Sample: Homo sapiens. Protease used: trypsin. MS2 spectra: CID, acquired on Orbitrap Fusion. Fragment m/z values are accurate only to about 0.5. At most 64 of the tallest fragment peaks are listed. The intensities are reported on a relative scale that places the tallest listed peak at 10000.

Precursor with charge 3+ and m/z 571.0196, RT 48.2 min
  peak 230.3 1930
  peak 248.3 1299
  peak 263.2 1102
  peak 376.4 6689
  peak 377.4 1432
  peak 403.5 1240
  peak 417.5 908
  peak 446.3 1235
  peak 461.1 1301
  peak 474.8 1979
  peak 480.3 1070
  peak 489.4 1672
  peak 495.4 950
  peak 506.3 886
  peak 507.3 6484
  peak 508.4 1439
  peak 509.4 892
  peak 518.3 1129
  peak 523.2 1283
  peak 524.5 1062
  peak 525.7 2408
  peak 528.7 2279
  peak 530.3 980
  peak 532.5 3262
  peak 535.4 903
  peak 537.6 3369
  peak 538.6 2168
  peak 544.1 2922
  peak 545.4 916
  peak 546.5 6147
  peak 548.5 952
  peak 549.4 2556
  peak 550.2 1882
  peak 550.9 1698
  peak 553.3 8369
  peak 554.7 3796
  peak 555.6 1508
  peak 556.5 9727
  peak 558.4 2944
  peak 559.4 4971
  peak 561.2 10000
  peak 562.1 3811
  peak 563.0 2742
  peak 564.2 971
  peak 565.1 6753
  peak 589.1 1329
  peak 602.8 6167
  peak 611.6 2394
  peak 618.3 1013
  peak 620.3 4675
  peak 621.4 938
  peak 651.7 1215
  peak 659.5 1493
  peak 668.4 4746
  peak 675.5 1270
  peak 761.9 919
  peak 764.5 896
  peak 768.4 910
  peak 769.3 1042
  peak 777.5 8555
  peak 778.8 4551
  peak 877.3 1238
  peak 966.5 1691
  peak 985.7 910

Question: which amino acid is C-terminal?
K, that is, lysine.

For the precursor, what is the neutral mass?
The m/z less the proton mass (1.00728), all multiplied by 3, is 1710.037 Da.

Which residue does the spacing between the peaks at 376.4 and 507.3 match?
The gap is 130.9, which matches methionine (M), residue mass 131.0.

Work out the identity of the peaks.
precursor-H2O+++	565.1
y1	376.4
y2	507.3
b8++	602.8
b7++	546.5
b9++	668.4
y3	620.3
y2 13C	508.4
y1 13C	377.4
b2	523.2
y5	877.3
a2	495.4
y3 13C	621.4
b2-NH3	506.3

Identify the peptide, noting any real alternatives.
(tmt)-RHTPLSK(ac)LMK(tmt) - 0.99